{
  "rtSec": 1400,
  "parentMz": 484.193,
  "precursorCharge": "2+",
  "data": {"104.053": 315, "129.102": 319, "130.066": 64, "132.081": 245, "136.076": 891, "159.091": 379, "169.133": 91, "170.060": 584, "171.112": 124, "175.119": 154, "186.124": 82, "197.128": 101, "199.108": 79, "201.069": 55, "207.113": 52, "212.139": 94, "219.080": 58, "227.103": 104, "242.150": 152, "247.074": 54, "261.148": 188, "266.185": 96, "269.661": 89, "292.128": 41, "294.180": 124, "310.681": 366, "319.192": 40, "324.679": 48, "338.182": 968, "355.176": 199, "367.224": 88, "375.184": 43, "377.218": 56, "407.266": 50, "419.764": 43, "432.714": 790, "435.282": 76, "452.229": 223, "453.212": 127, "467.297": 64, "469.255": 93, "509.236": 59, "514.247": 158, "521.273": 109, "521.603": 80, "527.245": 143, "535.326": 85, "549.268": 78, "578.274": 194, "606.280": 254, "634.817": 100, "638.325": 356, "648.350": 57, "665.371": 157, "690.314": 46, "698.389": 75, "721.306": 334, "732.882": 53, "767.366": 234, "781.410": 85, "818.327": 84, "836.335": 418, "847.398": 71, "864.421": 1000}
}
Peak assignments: y1 +R (175.12), y5 (606.28), y6 +D (721.31), y7 +D (836.34), b2 +MD (247.07), y7-H2O (818.33), a2 (219.08), immonium M (104.05), immonium W (159.09)
Leading candidate: MDDGGWMR [almost certain]
Modified residues: none | Elemental formula: C39H58N12O13S2 | Theoretical neutral mass: 966.3688 Da | Intensity explained: 17% | Bonds covered: 4 of 7 | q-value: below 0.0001 | Protein: Non-specific serine/threonine protein kinase (Amuc_1769, B2UMN1) | Protein positions: 618-625 | Protein's organism: Akkermansia muciniphila | Neutral mass: 966.371 Da
Probably mixed in: WGKPPVIGAYPEGKDYR (4+, m/z 484.01): y2 (338.18), b4 (469.26), y5 (638.33), y6 (767.37), y7 (864.42)

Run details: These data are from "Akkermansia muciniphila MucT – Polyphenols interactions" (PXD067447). Sample: Akkermansia muciniphila ATCC BAA-835. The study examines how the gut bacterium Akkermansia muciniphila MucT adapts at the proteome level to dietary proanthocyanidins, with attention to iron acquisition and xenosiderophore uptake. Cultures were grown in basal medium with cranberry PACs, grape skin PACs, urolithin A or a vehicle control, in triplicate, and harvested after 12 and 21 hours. Experimental condition: strain: MucT (ATCC BAA-835); material: cells; medium: basal medium; treatment: vehicle control; time: 21 h. Enzyme used for proteolysis: trypsin. Spectra were recorded on Orbitrap Exploris 480 using HCD fragmentation.